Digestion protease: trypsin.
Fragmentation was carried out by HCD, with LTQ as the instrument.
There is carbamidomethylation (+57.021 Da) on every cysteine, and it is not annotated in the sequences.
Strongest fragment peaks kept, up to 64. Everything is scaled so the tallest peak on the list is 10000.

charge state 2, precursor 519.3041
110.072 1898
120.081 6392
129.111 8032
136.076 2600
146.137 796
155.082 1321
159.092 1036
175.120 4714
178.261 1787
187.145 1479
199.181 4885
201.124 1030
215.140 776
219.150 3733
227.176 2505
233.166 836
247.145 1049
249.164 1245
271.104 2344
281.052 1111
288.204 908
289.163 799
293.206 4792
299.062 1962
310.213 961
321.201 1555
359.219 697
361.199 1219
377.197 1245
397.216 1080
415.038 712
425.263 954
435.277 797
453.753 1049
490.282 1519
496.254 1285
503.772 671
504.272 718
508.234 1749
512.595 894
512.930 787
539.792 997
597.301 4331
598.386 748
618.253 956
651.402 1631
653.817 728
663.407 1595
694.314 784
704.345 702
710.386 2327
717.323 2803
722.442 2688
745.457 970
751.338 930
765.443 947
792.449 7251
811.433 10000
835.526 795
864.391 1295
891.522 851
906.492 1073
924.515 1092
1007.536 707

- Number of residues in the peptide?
  9 residues long.

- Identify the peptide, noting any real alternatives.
  LLTLTSAYR
Assignment confidence: very strong, 99%
Next best: -

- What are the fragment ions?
  811.433 y7; 199.181 a2; 175.120 y1; 597.301 y5; 136.076 imm Y; 227.176 b2; 710.386 y6; 496.254 y4; 924.515 y8; 397.216 y7-H2O 2+; 453.753 y8-H2O 2+; 310.213 b3-H2O